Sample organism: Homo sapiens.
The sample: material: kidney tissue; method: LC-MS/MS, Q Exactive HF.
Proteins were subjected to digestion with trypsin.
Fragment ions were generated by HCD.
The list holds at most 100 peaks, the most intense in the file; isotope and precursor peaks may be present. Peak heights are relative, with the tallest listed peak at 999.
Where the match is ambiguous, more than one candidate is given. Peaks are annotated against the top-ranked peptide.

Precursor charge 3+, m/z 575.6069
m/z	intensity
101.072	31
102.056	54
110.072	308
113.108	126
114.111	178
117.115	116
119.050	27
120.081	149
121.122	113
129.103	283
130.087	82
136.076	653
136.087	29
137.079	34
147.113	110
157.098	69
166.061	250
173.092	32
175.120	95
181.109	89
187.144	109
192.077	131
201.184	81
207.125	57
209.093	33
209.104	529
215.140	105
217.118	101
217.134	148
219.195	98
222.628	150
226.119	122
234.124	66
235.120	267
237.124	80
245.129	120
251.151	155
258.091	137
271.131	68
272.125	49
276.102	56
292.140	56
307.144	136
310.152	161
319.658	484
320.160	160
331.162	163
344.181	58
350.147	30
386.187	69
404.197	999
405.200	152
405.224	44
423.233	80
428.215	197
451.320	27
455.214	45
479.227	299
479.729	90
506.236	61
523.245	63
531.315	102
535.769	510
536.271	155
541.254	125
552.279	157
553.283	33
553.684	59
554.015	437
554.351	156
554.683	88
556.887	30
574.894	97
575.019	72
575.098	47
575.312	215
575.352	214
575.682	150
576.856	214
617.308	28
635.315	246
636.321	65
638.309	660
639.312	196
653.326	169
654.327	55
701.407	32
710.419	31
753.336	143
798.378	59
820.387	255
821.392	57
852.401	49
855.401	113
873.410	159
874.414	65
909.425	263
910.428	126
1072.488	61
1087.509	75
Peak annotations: 147.113 y1, 307.144 y2, 404.197 y3, 541.254 y4, 271.131 y4^2, 638.309 y5, 319.658 y5^2, 753.336 y6, 852.401 y7, 909.425 y8, 455.214 y8^2, 1072.488 y9, 209.104 b2, 310.152 b3, 423.233 b4, 552.279 b5, 653.326 b6, 873.410 b8, 1087.509 b10, 129.103 y1-18, 130.087 y1-17, 386.187 y3-18, 523.245 y4-18, 292.140 b3-18, 405.224 b4-18, 635.315 b6-18, 798.378 b7-18, 855.401 b8-18, 181.109 a2, 157.098 int GV, 187.144 int TL-28, 207.125 int PH-28, 215.140 int TL, 235.120 int PH, 258.091 int PC(+57.02), 272.125 int GVD, 320.160 int YGV, 344.181 int TLE, 350.147 int DPH, 102.056 immonium E, 110.072 immonium H, 136.076 immonium Y, 137.079 immonium Y+i, 405.200 y3+i, 553.283 b5+i, 636.321 b6-18+i, 639.312 y5+i, 654.327 b6+i, 874.414 b8+i, 910.428 y8+i
What it could be:
1. AHTLETYGVDPHPC(+57.02)K (0.99)
Molecular formula: C75H113N21O24S; Precursor mass error: +0.0 ppm; Matched intensity: 57%; Bond coverage: 13 of 14; Taxon: Homo sapiens; Order taken from the database: A1-H2